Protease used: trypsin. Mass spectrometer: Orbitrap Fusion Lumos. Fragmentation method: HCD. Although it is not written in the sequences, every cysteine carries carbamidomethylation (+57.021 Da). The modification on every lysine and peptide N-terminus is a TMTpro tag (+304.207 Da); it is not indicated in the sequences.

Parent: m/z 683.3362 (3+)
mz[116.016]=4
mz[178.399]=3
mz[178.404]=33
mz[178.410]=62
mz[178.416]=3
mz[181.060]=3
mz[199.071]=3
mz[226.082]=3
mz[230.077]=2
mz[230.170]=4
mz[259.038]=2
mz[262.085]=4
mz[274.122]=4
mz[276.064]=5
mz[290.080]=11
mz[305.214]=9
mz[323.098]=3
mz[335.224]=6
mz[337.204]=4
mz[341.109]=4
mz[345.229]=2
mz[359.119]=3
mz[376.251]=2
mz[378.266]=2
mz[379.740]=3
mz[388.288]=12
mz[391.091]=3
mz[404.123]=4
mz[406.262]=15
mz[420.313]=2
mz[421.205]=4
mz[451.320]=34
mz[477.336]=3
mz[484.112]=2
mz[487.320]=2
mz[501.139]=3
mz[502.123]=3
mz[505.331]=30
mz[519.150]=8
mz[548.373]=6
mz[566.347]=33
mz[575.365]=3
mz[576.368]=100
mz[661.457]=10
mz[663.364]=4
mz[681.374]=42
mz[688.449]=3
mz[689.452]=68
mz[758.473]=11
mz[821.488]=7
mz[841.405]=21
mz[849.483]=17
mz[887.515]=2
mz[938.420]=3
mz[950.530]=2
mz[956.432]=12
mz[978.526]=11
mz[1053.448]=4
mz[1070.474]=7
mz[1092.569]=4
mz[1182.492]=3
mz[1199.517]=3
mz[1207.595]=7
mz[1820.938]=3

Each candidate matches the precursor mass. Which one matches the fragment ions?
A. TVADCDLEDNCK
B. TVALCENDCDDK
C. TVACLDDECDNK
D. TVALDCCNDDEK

B - TVALCENDCDDK. Compare the matched b and y ions: 4 for A, 16 for B, 6 for C and 5 for D.

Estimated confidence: 0.99
Assignments:
230.077 → internal ND
262.085 → internal CE-CO
274.122 → internal LC
276.064 → internal DC
290.080 → internal CE
305.214 → tag ion
341.109 → internal END-H2O
359.119 → internal END
378.266 → a1+
391.091 → internal DCD
404.123 → internal CEN
406.262 → b1+
421.205 → y4++
451.320 → y1+
477.336 → a2+
487.320 → b2-H2O+
505.331 → b2+
519.150 → internal CEND
548.373 → a3+
566.347 → y2+
576.368 → b3+
661.457 → a4+
663.364 → y3-H2O+
681.374 → y3+
689.452 → b4+
821.488 → a5+
841.405 → y4+
849.483 → b5+
938.420 → y5-H2O+
950.530 → a6+
956.432 → y5+
978.526 → b6+
1053.448 → y6-NH3+
1070.474 → y6+
1092.569 → b7+
1182.492 → y7-NH3+
1199.517 → y7+
1207.595 → b8+